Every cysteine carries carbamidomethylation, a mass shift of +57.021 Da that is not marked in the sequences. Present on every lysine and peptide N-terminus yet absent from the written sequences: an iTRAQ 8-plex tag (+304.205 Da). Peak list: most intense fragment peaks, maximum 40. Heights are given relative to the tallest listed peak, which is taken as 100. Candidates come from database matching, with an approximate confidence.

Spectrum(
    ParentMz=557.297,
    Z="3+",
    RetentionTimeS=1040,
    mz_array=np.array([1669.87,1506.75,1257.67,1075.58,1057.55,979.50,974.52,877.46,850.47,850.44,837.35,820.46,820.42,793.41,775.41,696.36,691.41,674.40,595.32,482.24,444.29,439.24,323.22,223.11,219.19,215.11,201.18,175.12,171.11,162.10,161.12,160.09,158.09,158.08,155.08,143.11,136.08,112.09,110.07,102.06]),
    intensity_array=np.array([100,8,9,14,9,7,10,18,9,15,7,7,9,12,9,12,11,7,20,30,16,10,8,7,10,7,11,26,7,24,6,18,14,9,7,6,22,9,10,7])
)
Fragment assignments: immonium R-NH3 at 112.09, immonium Y at 136.08, internal GP at 155.08, y1-NH3+ at 158.09, y1+ at 175.12, y2-NH3+ at 215.11, b5++ at 439.24, y4+ at 482.24, y5+ at 595.32, b3+ at 691.41, y6+ at 696.36, y7-H2O+ at 775.41, y7+ at 793.41, b4+ at 820.46, y8+ at 850.44, b5+ at 877.46, b6+ at 974.52, y9+ at 979.50, b7-H2O+ at 1057.55, b7+ at 1075.58, b9-H2O+ at 1257.67, parent+ at 1669.87
Best hit: RTEEGPTLSYGR
Chance of being right: 99%
Runners-up: none found
Modified residues: only the fixed ones | Calculated monoisotopic mass: 1668.8738 Da | Explained intensity: 68% | Bond coverage: 7 of 11 | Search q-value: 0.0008 | Species: Felis catus

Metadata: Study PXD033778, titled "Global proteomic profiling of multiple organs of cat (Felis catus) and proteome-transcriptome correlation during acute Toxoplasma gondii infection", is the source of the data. Species: Felis catus. Sample conditions: time: 7 days post-infection. For digestion, trypsin was used. Which instrument? TripleTOF 5600.